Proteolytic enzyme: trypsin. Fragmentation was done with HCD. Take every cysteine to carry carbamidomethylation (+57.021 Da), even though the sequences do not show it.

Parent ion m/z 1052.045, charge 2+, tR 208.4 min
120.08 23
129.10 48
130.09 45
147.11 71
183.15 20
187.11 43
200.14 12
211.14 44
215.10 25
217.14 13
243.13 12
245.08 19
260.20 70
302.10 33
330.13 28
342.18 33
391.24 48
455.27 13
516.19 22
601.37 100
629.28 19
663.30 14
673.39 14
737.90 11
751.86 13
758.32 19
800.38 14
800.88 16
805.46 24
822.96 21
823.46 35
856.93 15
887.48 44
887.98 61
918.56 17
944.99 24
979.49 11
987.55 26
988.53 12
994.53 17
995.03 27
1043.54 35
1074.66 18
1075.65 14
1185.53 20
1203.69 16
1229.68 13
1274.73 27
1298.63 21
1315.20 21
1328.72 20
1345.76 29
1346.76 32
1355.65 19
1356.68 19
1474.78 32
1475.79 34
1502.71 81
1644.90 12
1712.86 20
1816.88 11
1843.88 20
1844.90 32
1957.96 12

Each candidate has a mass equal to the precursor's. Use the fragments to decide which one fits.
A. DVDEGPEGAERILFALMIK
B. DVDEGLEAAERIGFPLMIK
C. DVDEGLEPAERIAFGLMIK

Candidate B. b and y ion matches: 15 for A, 31 for B and 21 for C.

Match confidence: very high, 99%
Matched peaks: [(601.37, "y5"), (1502.71, "b14"), (147.11, "y1"), (260.20, "y2"), (887.98, "y16++ 13C"), (391.24, "y3"), (129.10, "y1-H2O"), (130.09, "y1-NH3"), (887.48, "y16++"), (211.14, "internal PL"), (187.11, "a2"), (823.46, "y15++ 13C"), (1043.54, "parent-NH3++"), (302.10, "internal DEG"), (342.18, "internal PLM"), (1346.76, "y12 13C"), (1844.90, "b17 13C"), (1345.76, "y12"), (330.13, "b3"), (1274.73, "y11"), (995.03, "y18++ 13C"), (215.10, "b2"), (805.46, "y7"), (944.99, "y17++"), (120.08, "imm F"), (516.19, "b5"), (822.96, "y15++"), (1298.63, "b12"), (1328.72, "y12-NH3"), (1843.88, "b17"), (1712.86, "b16"), (183.15, "internal PL-CO"), (1185.53, "b11"), (1355.65, "b13"), (629.28, "b6"), (245.08, "internal DE"), (758.32, "b7"), (1074.66, "y9"), (918.56, "y8"), (994.53, "y18++"), (1203.69, "y10"), (800.88, "b15++ 13C"), (856.93, "b16++"), (800.38, "b15++"), (673.39, "y12++"), (751.86, "b14++"), (455.27, "internal PLMI"), (243.13, "internal LE"), (1644.90, "y15"), (737.90, "y13++")]